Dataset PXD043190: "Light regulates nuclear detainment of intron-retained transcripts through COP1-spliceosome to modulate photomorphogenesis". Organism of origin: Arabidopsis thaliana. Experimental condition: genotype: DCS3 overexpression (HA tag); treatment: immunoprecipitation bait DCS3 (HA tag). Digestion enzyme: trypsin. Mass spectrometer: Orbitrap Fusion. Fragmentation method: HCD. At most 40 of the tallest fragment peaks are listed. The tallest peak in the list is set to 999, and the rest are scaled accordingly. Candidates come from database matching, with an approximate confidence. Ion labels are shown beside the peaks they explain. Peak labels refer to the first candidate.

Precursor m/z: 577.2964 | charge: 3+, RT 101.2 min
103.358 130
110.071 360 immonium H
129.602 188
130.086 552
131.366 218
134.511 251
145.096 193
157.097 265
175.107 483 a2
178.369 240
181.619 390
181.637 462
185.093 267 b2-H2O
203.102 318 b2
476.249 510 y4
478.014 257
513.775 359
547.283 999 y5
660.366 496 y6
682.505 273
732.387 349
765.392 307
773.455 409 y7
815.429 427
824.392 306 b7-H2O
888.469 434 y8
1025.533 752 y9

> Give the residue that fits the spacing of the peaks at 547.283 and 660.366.
The gap amounts to 113.083; the matching residue is leucine or isoleucine (L/I) at residue mass 113.084.

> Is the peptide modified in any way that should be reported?
The answer is yes: oxidation on M4.

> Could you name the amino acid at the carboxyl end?
Arginine (R).

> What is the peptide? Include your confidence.
TTEM[Oxidation]LIHDLLAETAR
How sure: 99%
Other candidates: none close

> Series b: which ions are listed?
b2.

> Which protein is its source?
OBP32pep, putative (DUF220) (JASSY, F4I5G3), residues 281 to 295 (not unique: other genes encoding it, 4).

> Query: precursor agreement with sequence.
Expected m/z 577.2978; deviation -2.5 ppm.